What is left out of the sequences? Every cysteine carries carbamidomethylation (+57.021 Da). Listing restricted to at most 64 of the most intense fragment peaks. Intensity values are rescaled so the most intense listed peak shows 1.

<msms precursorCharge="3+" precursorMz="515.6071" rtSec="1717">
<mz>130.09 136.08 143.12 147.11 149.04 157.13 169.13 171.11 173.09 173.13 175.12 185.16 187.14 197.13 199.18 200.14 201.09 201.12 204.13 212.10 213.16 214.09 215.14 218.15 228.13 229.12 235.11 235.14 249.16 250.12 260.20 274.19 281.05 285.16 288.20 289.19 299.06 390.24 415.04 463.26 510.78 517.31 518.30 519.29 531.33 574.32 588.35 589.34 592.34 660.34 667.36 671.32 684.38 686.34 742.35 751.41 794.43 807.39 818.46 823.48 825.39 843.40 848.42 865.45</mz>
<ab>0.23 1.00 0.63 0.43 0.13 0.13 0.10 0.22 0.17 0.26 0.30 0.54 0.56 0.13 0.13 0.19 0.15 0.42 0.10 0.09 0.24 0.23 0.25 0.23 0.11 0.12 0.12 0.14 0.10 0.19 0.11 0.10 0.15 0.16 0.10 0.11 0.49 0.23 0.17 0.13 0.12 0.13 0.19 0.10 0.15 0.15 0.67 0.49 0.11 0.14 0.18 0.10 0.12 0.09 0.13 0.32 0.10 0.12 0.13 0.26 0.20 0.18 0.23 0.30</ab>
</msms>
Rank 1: IGYHEAATIAQTAAK, 0.99
Modifications: none
Monoisotopic mass: 1543.7995 Da
Matched intensity: 35%
Cleavages seen: 10 of 14
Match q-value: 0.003
Cleavage: one end was not made by the enzyme
Stretches of unproven order: I1-G2, Y3-A6
Peak labels: y1 at 147.11 | y2 at 218.15 | y3 at 289.19 | y4 at 390.24 | y5 at 518.30 | y6 at 589.34 | b2 at 171.11 | b6 at 671.32 | b7 at 742.35 | b8 at 843.40 | y1-NH3 at 130.09 | y2-H2O at 200.14 | y2-NH3 at 201.12 | b8-H2O at 825.39 | a2 at 143.12 | immonium Y at 136.08

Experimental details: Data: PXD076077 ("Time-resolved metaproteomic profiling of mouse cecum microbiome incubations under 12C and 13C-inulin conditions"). For digestion, trypsin was used. MS instrument: Orbitrap Fusion | fragmentation: HCD.